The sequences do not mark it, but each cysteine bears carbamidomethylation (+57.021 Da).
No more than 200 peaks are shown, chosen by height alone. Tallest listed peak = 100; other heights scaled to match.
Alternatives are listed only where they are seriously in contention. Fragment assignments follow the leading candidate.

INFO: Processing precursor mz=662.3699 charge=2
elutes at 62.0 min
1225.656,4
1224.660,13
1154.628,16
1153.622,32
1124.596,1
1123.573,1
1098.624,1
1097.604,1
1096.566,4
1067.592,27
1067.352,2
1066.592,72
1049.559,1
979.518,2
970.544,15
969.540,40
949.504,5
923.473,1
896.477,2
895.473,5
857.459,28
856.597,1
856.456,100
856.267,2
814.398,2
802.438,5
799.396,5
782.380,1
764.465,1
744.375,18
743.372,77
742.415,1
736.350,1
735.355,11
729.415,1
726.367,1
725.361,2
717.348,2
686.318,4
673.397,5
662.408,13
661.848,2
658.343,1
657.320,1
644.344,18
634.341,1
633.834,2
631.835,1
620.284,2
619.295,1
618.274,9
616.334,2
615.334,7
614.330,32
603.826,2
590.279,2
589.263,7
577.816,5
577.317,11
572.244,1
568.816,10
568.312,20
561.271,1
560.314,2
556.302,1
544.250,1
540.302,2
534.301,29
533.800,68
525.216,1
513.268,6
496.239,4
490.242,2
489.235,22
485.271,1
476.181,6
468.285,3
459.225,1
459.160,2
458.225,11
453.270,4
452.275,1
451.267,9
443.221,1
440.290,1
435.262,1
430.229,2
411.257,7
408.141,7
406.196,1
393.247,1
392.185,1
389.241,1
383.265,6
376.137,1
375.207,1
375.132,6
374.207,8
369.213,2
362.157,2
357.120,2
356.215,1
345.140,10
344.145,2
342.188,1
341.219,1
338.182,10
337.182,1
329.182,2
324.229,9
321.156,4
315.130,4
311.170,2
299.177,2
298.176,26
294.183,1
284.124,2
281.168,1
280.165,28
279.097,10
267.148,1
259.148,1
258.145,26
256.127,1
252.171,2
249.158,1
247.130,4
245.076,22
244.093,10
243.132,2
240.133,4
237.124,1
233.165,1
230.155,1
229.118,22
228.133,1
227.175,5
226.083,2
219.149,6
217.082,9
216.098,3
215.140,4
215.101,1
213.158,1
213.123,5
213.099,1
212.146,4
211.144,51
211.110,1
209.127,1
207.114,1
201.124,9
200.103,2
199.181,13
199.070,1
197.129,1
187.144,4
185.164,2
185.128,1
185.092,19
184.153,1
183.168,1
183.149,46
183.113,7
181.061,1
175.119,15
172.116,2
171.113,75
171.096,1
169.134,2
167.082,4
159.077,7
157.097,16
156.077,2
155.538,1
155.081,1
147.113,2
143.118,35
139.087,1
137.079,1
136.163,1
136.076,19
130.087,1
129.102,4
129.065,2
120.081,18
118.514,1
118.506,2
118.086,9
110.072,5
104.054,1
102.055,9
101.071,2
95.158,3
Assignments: 102.055 immonium E, 136.076 immonium Y, 137.079 immonium Y isotope, 143.118 a2, 157.097 internal SP-CO, 159.077 internal AS, 167.082 internal SP-H2O, 171.113 b2, 172.116 b2 isotope, 175.119 y1, 183.149 internal PL-CO, 184.153 internal PL-CO isotope, 185.092 internal SP, 199.181 internal LI-CO, 211.144 internal PL, 212.146 internal PL isotope, 227.175 internal LI, 240.133 b3-H2O, 243.132 internal IE, 256.127 internal ASP, 258.145 b3, 259.148 b3 isotope, 280.165 internal SPL-H2O, 281.168 internal SPL-H2O isotope, 298.176 internal SPL, 299.177 internal SPL isotope, 321.156 y2-NH3, 324.229 internal PLI, 338.182 y2, 369.213 internal ASPL, 406.196 internal IEY, 411.257 internal SPLI, 440.290 a5, 451.267 y3, 452.275 y3 isotope, 453.270 internal PLIE, 468.285 b5, 485.271 y7(2+), 533.800 y8(2+), 534.301 y8(2+) isotope, 568.312 y9-H2O(2+), 568.816 y9-H2O(2+) isotope, 577.317 y9(2+), 577.816 y9(2+) isotope, 603.826 y10-H2O(2+), 614.330 y4, 615.334 y4 isotope, 616.334 internal PLIEY, 725.361 y5-H2O, 726.367 y5-H2O isotope, 729.415 internal PLIEYL, 743.372 y5, 744.375 y5 isotope, 856.456 y6, 857.459 y6 isotope, 969.540 y7, 970.544 y7 isotope, 1049.559 y8-NH3, 1066.592 y8, 1067.592 y8 isotope, 1153.622 y9, 1154.628 y9 isotope, 1224.660 y10, 1225.656 y10 isotope
Proposed sequence: VASPLIEYLYR, probability 0.99
Formula: C63H98N14O17
Theoretical neutral mass: 1322.7234 Da
Error: +1.4 ppm
Matched intensity: 71%
Bond coverage: 10 of 10
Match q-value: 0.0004
From protein: Saccharopine dehydrogenase (NAD(+), L-glutamate-forming) (PSYICH_LOCUS3870, A0A9P0CQT4)
Residues: 496-506
Observed mass: 1322.725 Da
Order not shown by the fragments: none
Likely interfering peptide: ITNEMPLYDEV (2+, m/z 662.31): 118.086 y1, 215.140 b2, 247.130 y2, 329.182 b3, 362.157 y3, 458.225 b4, 525.216 y4, 589.263 b5, 686.318 b6, 735.355 y6

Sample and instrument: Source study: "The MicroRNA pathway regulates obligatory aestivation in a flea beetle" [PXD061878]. The sample material stems from Psylliodes chrysocephalus. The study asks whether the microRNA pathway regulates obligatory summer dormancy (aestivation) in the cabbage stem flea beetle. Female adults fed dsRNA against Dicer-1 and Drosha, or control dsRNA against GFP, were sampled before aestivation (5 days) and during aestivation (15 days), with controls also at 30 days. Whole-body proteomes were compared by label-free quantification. Proteins were cut into peptides with trypsin. Acquisition: HCD on Q Exactive.